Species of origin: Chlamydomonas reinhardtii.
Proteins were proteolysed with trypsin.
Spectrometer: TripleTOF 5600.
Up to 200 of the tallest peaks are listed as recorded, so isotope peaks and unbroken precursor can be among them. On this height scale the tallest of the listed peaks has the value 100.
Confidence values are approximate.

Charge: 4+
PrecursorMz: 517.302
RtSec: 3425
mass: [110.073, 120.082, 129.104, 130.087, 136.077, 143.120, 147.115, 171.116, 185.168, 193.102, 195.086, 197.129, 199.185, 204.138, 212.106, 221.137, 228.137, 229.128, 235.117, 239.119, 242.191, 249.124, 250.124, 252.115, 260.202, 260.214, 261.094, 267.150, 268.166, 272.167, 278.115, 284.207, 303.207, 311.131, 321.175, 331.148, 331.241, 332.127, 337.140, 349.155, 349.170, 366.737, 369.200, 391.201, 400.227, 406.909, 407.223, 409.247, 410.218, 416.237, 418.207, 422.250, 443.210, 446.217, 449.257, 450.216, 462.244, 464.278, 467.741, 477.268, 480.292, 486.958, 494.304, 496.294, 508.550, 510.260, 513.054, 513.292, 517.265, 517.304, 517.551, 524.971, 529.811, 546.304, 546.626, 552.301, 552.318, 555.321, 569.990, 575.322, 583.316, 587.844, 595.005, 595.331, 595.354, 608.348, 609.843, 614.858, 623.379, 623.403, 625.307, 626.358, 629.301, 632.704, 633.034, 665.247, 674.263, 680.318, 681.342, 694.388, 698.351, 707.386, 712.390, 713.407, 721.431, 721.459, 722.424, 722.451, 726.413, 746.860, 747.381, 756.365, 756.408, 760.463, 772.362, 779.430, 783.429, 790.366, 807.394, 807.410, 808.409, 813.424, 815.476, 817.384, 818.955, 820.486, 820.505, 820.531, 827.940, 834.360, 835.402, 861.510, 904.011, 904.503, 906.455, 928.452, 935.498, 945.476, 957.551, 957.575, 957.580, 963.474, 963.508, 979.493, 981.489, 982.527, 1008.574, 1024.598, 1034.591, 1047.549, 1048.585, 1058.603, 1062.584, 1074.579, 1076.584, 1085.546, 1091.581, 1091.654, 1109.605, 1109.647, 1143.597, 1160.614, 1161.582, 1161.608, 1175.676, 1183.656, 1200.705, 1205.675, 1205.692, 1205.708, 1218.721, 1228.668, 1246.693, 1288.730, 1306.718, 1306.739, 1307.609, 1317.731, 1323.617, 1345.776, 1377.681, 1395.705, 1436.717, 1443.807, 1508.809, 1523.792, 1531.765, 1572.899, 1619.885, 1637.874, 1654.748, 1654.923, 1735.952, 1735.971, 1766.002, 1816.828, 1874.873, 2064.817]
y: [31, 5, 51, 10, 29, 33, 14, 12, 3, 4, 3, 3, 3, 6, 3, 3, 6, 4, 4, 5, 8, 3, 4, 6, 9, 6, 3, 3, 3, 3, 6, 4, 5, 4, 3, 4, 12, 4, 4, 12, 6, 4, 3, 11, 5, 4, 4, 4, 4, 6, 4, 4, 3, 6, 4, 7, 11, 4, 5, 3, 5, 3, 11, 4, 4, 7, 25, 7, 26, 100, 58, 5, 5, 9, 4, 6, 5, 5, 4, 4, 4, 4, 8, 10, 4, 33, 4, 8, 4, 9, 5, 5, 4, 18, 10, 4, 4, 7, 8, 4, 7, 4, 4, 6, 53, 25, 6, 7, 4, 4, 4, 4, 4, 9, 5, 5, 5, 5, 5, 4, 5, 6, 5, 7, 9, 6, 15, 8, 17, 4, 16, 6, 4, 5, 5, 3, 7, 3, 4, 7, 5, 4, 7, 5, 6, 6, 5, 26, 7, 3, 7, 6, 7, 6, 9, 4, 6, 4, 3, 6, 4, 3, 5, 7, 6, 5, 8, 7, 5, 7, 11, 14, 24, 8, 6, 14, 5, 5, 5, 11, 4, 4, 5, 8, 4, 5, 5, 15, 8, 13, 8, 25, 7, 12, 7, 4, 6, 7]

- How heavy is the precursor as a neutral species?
  2065.179 Da = 4 × (m/z − 1.00728).

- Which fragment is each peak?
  [(110.073, "imm(H)"), (120.082, "imm(F)"), (129.104, "y1-H2O"), (130.087, "y1-NH3"), (136.077, "imm(Y)"), (143.120, "a2"), (147.115, "y1"), (171.116, "b2"), (242.191, "y2-H2O"), (260.202, "y2"), (331.241, "y3"), (349.155, "internal-NYA"), (391.201, "internal-LNY"), (416.237, "b11³⁺"), (422.250, "b8-H2O²⁺"), (449.257, "b12³⁺"), (450.216, "internal-PNHT"), (477.268, "y4-NH3"), (486.958, "b13³⁺"), (494.304, "y4"), (517.304, "p⁴⁺"), (517.551, "p⁴⁺+i"), (524.971, "b14³⁺"), (529.811, "y9²⁺"), (546.304, "b10-H2O²⁺"), (552.301, "y14³⁺"), (555.321, "b10²⁺"), (595.005, "y15³⁺"), (608.348, "y5"), (623.403, "b6"), (632.704, "y16³⁺"), (633.034, "y16³⁺+i"), (713.407, "y12-H2O²⁺"), (721.431, "y6"), (760.463, "b7"), (779.430, "y13²⁺"), (818.955, "y14-H2O²⁺"), (820.486, "y7"), (827.940, "y14²⁺"), (861.510, "b8"), (904.011, "b16²⁺"), (957.575, "y8"), (1008.574, "b9"), (1058.603, "y9"), (1091.581, "b10-H2O"), (1109.605, "b10"), (1205.675, "y10"), (1228.668, "b11-H2O"), (1246.693, "b11"), (1288.730, "y11-H2O"), (1306.718, "y11"), (1345.776, "b12"), (1443.807, "y12"), (1572.899, "b14"), (1637.874, "y14-NH3"), (1654.923, "y14"), (1735.952, "b15")]

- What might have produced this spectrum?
  GLIKPNHTFTHVLNYALK (confidence 0.99)

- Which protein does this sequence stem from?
  Alanine--tRNA ligase (CHLRE_02g143200v5, A0A2K3E3Y9), residues 804 to 821.

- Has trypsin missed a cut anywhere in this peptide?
  Missed cleavages: none.

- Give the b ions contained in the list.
  b2, b6, b7, b8, b9, b10, b11, b12, b13, b14, b15 and b16.

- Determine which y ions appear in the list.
  y1, y2, y3, y4, y5, y6, y7, y8, y9, y10, y11, y12, y13, y14, y15 and y16.